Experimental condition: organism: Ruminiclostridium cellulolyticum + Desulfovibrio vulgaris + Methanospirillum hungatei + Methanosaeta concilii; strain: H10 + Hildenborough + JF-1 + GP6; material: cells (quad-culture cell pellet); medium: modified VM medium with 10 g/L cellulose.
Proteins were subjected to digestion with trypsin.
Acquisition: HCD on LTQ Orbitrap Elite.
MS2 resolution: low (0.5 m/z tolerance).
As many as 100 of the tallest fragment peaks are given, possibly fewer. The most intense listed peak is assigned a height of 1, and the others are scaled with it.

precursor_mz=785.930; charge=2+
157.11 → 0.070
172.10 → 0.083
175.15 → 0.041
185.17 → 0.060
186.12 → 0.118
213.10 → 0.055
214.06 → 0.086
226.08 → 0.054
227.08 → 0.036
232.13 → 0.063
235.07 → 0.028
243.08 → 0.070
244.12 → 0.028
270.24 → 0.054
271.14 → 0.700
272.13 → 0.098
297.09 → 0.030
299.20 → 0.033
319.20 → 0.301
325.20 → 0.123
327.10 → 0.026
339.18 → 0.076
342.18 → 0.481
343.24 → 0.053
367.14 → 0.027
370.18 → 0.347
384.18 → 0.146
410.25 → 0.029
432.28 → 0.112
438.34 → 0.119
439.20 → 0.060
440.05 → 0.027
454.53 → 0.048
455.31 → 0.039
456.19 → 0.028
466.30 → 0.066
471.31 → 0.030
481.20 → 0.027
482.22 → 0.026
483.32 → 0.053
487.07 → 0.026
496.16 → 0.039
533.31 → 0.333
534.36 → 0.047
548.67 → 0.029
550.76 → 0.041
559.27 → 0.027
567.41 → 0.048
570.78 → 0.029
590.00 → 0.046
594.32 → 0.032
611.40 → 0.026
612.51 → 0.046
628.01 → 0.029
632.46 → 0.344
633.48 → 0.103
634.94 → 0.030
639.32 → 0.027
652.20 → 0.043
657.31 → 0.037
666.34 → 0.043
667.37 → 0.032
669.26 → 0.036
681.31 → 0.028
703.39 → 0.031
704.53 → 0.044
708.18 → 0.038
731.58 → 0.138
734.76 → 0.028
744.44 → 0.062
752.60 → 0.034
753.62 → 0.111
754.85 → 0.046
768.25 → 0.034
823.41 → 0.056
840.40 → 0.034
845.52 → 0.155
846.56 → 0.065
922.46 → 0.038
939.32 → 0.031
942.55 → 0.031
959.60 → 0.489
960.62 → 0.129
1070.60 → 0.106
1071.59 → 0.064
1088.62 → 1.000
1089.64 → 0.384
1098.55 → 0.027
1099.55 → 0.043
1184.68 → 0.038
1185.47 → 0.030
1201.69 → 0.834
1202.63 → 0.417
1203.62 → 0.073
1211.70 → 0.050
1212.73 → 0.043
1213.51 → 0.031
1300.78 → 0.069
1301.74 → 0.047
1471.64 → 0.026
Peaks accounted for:
* 175.15 = y1
* 214.06 = y2-H2O
* 232.13 = y2
* 243.08 = a3
* 271.14 = b3
* 319.20 = y3
* 342.18 = a4
* 370.18 = b4
* 432.28 = y4
* 466.30 = b5-NH3
* 483.32 = b5
* 533.31 = y5
* 534.36 = y5 isotope
* 594.32 = b6-H2O
* 612.51 = b6
* 632.46 = y6
* 633.48 = y6 isotope
* 731.58 = y7
* 823.41 = b8-NH3
* 840.40 = b8
* 845.52 = y8
* 846.56 = y8 isotope
* 922.46 = b9-NH3
* 942.55 = y9-NH3
* 959.60 = y9
* 960.62 = y9 isotope
* 1070.60 = y10-H2O
* 1088.62 = y10
* 1089.64 = y10 isotope
* 1184.68 = y11-NH3
* 1201.69 = y11
* 1202.63 = y11 isotope
* 1300.78 = y12
* 1301.74 = y12 isotope
Suggested sequence: VGNVIENNVVTISGR
Confidence: 99%
Mods: none
Chemical formula: C66H115N21O23
Theoretical neutral mass: 1569.8475 Da
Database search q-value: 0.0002
Source protein: Single-strand binding protein/Primosomal replication protein n (Ccel_1522, B8I248)
Location: 2-16
Taxon: Ruminiclostridium cellulolyticum
Residues whose order the peaks leave open: V1-N3